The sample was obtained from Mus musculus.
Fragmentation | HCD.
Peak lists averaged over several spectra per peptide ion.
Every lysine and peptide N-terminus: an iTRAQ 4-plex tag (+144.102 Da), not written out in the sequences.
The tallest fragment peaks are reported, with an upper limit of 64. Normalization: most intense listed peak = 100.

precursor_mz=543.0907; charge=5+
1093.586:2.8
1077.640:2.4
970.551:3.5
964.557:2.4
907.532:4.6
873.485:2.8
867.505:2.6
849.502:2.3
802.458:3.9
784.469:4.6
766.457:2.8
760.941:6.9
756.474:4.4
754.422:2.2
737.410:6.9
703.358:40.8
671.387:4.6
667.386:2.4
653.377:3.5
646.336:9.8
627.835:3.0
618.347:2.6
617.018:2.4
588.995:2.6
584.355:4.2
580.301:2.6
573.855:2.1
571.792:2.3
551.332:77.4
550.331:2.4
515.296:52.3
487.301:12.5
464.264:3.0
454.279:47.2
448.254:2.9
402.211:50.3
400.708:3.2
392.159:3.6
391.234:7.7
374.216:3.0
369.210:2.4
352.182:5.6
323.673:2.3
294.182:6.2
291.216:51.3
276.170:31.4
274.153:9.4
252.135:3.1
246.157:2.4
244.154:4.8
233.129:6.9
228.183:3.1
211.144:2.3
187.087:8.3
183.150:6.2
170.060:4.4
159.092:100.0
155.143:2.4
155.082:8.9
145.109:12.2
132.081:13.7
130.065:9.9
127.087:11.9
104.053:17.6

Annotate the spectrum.
291.216 (y1), 454.279 (y2), 551.332 (y3), 276.170 (y3^2+), 737.410 (y4), 369.210 (y4^2+), 760.941 (y10^2+), 274.153 (b1), 402.211 (b2), 515.296 (b3), 646.336 (b4), 703.358 (b5), 802.458 (y11-98^2+), 907.532 (y13-98^2+), 1093.586 (b9-98), 246.157 (a1), 374.216 (a2), 487.301 (a3), 618.347 (a4), 127.087 (int. GP-28), 155.082 (int. GP), 183.150 (int. PI-28), 211.144 (int. PI), 252.135 (int. GPP), 392.159 (int. PIT(ph)), 584.355 (int. PVKD), 671.387 (int. PVKDS), 784.469 (int. PVKDSL), 104.053 (M immonium), 159.092 (W immonium), 145.109 (cleaved tag)

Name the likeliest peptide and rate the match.
#1 EQIMGPPIT(ph)PVKDSLWPYK - 90%
#2 EQIMGPPITPVKDS(ph)LWPYK - 10%
The peaks do not settle the modification site.

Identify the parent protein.
Deoxynucleoside triphosphate triphosphohydrolase SAMHD1 (Samhd1, Q60710), residues 302 to 320.